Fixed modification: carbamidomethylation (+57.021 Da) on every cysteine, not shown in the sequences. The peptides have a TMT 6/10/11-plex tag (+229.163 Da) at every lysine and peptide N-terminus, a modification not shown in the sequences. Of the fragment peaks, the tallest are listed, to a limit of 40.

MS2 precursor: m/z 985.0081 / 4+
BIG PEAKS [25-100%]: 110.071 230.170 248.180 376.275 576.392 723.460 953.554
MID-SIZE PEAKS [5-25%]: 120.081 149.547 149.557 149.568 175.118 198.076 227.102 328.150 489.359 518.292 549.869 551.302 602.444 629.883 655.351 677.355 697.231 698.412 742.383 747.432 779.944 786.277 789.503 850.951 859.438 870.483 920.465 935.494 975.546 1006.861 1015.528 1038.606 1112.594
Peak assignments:
ion	m/z
y1	376.28
y2	489.36
y3	576.39
y4	723.46
y7	1038.61
b6(2+)	549.87
b7(2+)	629.88
b8(2+)	698.41
b9(2+)	779.94
imm(H)	110.07
imm(F)	120.08
cleaved tag	230.17
Suggested sequence: KALVLDCHYPEDEIGQEDEAQSDIFSIK
Estimated confidence: strong
Runners-up: none
Precursor mass error: -1.0 ppm; Share of listed intensity explained: 41%; Cleavages seen: 9 of 27; Stretches of unproven order: K1-D6, P10-Q21, S22-I24

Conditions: Sampled organism(s): Sus scrofa domesticus. Myocardial proteins were digested with trypsin on 30K filters and labelled with TMT10plex. Peptides were separated on a 50 cm C18 nano-column with a 300 min gradient and analysed on an Orbitrap Fusion by DDA with HCD fragmentation. Recorded for this sample: strain: Large White; material: myocardial tissue. For digestion, trypsin was used. Instrument: Orbitrap Fusion; fragmentation: HCD.